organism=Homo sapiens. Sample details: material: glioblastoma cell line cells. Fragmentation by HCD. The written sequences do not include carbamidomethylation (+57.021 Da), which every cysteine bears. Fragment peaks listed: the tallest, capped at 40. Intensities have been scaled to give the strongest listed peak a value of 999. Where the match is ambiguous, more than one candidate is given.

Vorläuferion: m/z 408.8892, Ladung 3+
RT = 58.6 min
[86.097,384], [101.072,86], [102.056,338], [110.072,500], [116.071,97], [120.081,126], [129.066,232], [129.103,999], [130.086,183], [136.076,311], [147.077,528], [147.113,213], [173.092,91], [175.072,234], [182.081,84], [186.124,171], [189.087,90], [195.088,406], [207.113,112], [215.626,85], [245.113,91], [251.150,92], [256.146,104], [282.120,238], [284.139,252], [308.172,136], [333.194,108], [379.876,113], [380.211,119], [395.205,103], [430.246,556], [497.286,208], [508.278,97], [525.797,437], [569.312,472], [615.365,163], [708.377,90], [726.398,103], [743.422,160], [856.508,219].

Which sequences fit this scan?
  SSGHLQGKPWK (confidence 99%)

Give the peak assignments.
147.11 y1
333.19 y2
430.25 y3
215.63 y3^2
615.37 y5
743.42 y6
856.51 y7
497.29 y8^2
525.80 y9^2
569.31 y10^2
379.88 y10^3
175.07 b2
129.10 y1-H2O
130.09 y1-NH3
207.11 y3-NH3^2
726.40 y6-NH3
147.08 a2
186.12 int GK
195.09 int GH
251.15 int HL
256.15 int PW-CO
282.12 int SGH
284.14 int PW
308.17 int GHL
395.21 int SGHL
86.10 imm. L/I
101.07 imm. Q
110.07 imm. H
380.21 y10^3 iso1